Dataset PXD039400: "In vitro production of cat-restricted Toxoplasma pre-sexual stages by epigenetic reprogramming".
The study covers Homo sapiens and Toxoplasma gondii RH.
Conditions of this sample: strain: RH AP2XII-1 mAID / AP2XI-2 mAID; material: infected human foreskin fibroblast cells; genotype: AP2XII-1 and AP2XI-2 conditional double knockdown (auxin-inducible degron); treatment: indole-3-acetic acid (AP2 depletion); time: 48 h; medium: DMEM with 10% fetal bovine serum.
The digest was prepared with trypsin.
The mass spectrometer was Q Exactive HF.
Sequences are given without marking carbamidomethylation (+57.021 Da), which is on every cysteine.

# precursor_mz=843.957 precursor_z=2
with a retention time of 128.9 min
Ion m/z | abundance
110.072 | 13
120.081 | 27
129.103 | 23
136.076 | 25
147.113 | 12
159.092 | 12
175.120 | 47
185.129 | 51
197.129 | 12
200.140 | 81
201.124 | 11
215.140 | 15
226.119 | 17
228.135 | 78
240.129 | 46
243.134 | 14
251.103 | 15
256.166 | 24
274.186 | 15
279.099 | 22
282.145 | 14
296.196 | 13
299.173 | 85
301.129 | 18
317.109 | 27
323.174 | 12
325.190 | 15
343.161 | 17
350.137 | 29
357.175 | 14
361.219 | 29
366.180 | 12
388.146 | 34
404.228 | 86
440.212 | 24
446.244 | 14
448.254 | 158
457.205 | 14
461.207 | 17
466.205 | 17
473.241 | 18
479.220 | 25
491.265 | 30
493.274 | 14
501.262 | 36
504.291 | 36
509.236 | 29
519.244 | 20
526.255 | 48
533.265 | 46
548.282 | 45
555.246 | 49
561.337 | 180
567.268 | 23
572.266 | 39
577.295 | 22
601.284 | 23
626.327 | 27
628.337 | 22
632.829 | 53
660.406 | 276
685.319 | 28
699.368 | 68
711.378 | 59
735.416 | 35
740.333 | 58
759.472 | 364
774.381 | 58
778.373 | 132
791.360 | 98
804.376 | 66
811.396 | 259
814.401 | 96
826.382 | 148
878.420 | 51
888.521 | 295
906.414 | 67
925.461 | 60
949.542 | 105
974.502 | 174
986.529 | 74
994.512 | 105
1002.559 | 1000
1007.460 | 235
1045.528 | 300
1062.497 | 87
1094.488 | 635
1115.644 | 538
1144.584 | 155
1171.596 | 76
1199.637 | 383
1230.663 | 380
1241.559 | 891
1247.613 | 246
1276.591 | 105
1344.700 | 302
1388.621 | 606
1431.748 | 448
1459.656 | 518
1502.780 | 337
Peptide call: IAASNDLNEVVISSVR
Estimated confidence: 0.99
Calculated monoisotopic mass: 1685.8948 Da | Matched intensity: 39% | Cleavages seen: 14 of 15 | Protein: Nicotinate phosphoribosyltransferase (BN1205_039850, B6KP60) | Protein positions: 397-412 | Taxon: Toxoplasma gondii | Order not fixed by the main ion series: I1-A2
Identified fragments: y1 = 175.120, b2 = 185.129, b3 = 256.166, y2 = 274.186, int(SND) = 317.109, b4-H2O = 325.190, int(NDL) = 343.161, int(LNE) = 357.175, y3 = 361.219, int(ASND) = 388.146, b5-NH3 = 440.212, y4 = 448.254, int(NDLN) = 457.205, y9-NH3++ = 493.274, b6-NH3 = 555.246, y5 = 561.337, b6 = 572.266, y6 = 660.406, y7 = 759.472, y8 = 888.521, y9 = 1002.559, y10 = 1115.644, y11 = 1230.663, y12 = 1344.700, y13 = 1431.748, y14 = 1502.780
Looks chimeric with: NIAFFSTNCVEGTAR, charge 2, m/z 843.90; its peaks: b2 = 228.135, b3 = 299.173, y4 = 404.228, y5 = 533.265, y8 = 906.414, y9 = 1007.460, y10 = 1094.488, y11 = 1241.559, y12 = 1388.621